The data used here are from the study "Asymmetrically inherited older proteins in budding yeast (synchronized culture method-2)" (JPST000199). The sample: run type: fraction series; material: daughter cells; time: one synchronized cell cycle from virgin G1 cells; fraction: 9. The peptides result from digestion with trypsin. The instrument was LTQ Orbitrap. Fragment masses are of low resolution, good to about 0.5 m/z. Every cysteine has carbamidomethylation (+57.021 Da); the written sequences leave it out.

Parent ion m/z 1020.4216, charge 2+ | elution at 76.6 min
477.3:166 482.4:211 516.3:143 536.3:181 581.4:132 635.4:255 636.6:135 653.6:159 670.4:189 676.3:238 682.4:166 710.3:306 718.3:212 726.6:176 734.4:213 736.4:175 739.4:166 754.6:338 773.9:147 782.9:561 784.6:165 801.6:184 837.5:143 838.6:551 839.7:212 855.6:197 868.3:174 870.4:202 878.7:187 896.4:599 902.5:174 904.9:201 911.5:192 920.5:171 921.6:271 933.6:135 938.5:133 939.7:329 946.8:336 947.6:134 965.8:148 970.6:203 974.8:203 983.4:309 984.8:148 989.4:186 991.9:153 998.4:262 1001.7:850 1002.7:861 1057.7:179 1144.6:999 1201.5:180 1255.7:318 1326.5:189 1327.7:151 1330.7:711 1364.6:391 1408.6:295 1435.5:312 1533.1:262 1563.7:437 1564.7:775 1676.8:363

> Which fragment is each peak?
y4 (477.3), y6 (676.3), a6 (682.4), b6 (710.3), y12²⁺ (734.4), y13²⁺ (782.9), a7 (868.3), b7 (896.4), y15²⁺ (904.9), b16²⁺ (947.6), y8 (970.6), b8 (983.4), y9 (1057.7), y10 (1144.6), b10 (1201.5), y11 (1330.7), b11 (1364.6), b12 (1435.5), b13 (1563.7), y13 (1564.7), b14 (1676.8)

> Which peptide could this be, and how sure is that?
ACDEPHWSSMYAQLCGK
Certainty: near certain, 99%
Also possible: nothing close